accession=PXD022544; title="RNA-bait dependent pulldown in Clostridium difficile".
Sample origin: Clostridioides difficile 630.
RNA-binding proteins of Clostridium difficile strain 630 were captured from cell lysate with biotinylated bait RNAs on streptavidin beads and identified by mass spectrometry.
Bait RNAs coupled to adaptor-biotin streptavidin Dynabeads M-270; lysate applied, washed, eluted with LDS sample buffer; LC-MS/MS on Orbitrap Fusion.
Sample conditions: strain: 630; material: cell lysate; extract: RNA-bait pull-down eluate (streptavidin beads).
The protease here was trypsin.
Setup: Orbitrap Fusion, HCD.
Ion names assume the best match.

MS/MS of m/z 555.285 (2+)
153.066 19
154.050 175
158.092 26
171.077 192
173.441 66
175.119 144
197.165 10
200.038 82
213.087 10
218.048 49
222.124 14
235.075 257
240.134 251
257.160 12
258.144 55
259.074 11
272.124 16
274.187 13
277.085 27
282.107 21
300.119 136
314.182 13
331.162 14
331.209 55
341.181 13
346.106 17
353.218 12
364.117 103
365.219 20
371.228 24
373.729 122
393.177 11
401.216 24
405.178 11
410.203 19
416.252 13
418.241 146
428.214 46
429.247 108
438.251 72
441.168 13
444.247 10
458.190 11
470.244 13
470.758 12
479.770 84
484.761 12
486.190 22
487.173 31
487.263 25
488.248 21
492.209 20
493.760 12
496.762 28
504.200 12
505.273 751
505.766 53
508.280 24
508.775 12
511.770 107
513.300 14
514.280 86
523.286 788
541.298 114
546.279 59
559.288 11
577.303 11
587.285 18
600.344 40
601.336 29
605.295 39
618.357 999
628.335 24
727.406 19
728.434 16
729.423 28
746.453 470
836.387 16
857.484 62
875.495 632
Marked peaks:
158.092  y1-NH3+
171.077  b2-CH4SO+
175.119  y1+
235.075  b2+
240.134  internal EK-H2O
257.160  y2-NH3+
258.144  internal EK
259.074  internal M[Oxidation]E-H2O
274.187  y2+
277.085  internal M[Oxidation]E
300.119  b3-CH4SO+
314.182  y3-NH3+
331.162  internal SSGV
331.209  y3+
346.106  b3-H2O+
353.218  internal EKL-H2O
364.117  b3+
365.219  y7-NH3++
371.228  internal EKL
373.729  y7++
401.216  y4-NH3+
405.178  internal M[Oxidation]EK
416.252  internal KLSS
418.241  y4+
428.214  b4-CH4SO+
429.247  y8-H2O++
438.251  y8++
479.770  y9-CH4SO++
487.263  y5-H2O+
488.248  y5-NH3+
492.209  b4+
505.273  y5+
511.770  y9++
523.286  precursor-CH4SO++
541.298  b5-CH4SO+
546.279  precursor-H2O++
577.303  a5+
587.285  b5-H2O+
600.344  y6-H2O+
601.336  y6-NH3+
605.295  b5+
618.357  y6+
628.335  b6-CH4SO+
729.423  y7-NH3+
746.453  y7+
836.387  b8+
857.484  y8-H2O+
875.495  y8+
Peptide candidates: {"SM[Oxidation]EKLSSGVR": "secure, 99%"}
Mods: oxidation on M2; Theoretical neutral mass: 1108.5547 Da; Matched intensity: 87%; Backbone bonds with an ion: 9 of 9; Taxon: Clostridioides difficile; Residues whose order the peaks leave open: none